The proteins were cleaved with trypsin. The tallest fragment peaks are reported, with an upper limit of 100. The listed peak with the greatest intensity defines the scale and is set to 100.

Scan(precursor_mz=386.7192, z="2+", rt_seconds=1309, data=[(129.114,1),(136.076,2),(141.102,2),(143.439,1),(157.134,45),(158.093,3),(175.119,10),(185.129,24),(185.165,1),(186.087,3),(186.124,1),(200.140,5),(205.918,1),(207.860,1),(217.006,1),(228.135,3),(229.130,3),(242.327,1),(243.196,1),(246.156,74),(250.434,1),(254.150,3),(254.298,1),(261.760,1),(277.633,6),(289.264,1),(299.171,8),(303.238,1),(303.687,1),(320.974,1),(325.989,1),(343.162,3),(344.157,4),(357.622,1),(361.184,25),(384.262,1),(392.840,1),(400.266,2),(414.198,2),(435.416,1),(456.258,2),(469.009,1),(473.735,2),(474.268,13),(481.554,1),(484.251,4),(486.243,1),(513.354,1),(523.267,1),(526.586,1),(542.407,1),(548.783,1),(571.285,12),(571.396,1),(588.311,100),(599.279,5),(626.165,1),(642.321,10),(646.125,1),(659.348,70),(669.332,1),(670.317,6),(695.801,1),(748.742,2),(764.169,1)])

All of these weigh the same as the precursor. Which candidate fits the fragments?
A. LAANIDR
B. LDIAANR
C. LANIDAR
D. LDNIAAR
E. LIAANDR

Choose C, LANIDAR.

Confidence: firm, 99%
Interpreted peaks: {"immonium R": 129.114, "a2": 157.134, "y1-NH3": 158.093, "y1": 175.119, "b2": 185.129, "int AN": 186.087, "int NI-CO": 200.140, "int NI": 228.135, "y2-NH3": 229.130, "y2": 246.156, "b3": 299.171, "int NID": 343.162, "y3-NH3": 344.157, "y3": 361.184, "int ANID": 414.198, "y4-H2O": 456.258, "y4": 474.268, "y5-NH3": 571.285, "y5": 588.311, "y6-NH3": 642.321, "y6": 659.348}